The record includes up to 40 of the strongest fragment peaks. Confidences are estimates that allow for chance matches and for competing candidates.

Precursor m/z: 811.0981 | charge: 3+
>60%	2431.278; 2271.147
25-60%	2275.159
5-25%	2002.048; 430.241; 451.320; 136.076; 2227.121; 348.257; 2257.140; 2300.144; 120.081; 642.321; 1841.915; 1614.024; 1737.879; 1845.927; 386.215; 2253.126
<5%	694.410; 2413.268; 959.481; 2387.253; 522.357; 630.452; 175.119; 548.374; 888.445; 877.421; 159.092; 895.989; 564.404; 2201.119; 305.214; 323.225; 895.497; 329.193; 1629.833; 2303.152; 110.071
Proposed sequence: no reliable match

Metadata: Sample organism: Rattus norvegicus. Enzymatic digestion was performed using trypsin. Spectra were acquired on Q Exactive HF.